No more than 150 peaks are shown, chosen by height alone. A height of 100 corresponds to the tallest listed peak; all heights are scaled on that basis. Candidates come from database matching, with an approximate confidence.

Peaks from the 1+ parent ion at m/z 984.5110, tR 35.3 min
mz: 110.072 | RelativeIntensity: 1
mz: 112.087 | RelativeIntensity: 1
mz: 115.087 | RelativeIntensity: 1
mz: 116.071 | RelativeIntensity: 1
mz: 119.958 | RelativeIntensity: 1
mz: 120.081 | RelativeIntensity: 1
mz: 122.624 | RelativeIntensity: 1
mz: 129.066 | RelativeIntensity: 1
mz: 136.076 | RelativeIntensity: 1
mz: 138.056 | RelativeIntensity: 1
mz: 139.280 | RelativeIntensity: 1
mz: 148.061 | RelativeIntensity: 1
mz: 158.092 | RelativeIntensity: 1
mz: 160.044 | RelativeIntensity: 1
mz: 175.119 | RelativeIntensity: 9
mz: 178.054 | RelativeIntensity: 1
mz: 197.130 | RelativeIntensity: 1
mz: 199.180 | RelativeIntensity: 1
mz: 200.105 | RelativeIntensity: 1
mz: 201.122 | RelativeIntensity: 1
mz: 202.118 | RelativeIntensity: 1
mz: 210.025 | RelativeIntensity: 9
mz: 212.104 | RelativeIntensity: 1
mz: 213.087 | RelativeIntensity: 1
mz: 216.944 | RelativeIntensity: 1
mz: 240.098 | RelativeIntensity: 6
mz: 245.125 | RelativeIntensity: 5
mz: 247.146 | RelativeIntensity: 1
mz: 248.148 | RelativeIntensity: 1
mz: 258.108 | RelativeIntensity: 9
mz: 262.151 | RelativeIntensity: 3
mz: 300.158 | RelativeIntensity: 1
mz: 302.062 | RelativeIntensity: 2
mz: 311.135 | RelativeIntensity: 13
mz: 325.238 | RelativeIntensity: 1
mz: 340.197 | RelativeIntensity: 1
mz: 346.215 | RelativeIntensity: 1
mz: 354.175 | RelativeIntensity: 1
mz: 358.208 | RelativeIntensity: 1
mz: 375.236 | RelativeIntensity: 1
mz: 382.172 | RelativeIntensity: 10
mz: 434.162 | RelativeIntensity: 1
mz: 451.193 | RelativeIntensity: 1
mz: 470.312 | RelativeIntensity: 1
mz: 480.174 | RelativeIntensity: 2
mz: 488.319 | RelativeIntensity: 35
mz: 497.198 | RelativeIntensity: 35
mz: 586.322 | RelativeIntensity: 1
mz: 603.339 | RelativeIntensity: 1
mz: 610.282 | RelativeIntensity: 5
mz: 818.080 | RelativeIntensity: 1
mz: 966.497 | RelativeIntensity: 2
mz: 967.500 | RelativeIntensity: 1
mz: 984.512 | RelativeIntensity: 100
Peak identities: 175.119 y(1) +R; 262.151 y(2) +S; 375.236 y(3) +I; 488.319 y(4) +L; 240.098 b(2) +[Gln->pyro-Glu]-QQ; 311.135 b(3) +A; 382.172 b(4) +A; 497.198 b(5) +D; 610.282 b(6) +L; 470.312 y(4)-H2O; 586.322 y(5)-NH3; 480.174 b(5)-NH3; 212.104 a(2); 354.175 a(4); 966.497 prec-H2O; 984.512 prec; 200.105 internal QA; 201.122 internal IS; 258.108 internal AAD; 300.158 internal ADL; 112.087 immonium R-NH3; 967.500 prec-H2O+i
Top candidate: [Gln->pyro-Glu]-QQAADLISR
Reliability: secure, 99%
Molecular formula: C41H69N13O15
Error: +0.1 ppm
Explained intensity: 86%
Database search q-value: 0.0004
Observed mass: 983.504 Da

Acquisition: Sample source (organism): Mus musculus. The proteins underwent trypsin digestion. Spectrometer: Q Exactive HF.